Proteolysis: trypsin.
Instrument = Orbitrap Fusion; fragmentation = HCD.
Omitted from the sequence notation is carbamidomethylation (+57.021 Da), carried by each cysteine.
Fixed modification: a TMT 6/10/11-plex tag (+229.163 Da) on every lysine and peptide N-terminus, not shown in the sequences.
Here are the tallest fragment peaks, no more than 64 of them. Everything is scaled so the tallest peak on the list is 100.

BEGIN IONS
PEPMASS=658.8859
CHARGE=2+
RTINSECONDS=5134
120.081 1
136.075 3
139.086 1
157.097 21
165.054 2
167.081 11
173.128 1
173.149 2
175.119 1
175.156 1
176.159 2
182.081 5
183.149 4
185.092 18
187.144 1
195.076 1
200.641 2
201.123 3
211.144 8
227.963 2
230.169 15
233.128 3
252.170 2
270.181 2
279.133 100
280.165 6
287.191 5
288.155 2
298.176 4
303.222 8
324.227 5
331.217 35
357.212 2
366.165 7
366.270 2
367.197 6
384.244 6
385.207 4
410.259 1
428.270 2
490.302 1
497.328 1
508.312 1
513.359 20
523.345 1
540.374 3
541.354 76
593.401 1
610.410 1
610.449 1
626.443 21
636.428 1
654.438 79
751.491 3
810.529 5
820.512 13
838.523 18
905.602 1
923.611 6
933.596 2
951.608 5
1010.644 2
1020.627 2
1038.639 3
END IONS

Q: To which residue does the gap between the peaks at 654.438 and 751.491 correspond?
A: The gap amounts to 97.053; the matching residue is proline (P) at residue mass 97.053.

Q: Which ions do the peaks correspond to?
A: 182.081 -> y1 +Y; 279.133 -> y2 +P; 366.165 -> y3 +S; 331.217 -> b1 +T; 428.270 -> b2 +P; 541.354 -> b3 +L; 654.438 -> b4 +L; 751.491 -> b5 +P; 838.523 -> b6 +S; 951.608 -> b7 +L; 1038.639 -> b8 +S; 410.259 -> b2-H2O; 523.345 -> b3-H2O; 636.428 -> b4-H2O; 820.512 -> b6-H2O; 933.596 -> b7-H2O; 1020.627 -> b8-H2O; 303.222 -> a1; 513.359 -> a3; 626.443 -> a4; 810.529 -> a6; 923.611 -> a7; 1010.644 -> a8; 157.097 -> internal PS-CO; 167.081 -> internal PS-H2O; 173.128 -> internal SL-CO; 183.149 -> internal PL-CO; 185.092 -> internal PS; 201.123 -> internal SL; 211.144 -> internal PL; 280.165 -> internal LPS-H2O; 288.155 -> internal SLS; 298.176 -> internal LPS; 324.227 -> internal PLL; 385.207 -> internal PSLS; 508.312 -> internal PLLPS; 136.075 -> Imm-Y; 230.169 -> intact tag

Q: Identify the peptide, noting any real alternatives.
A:
#1 TPLLPSLSPY [0.99]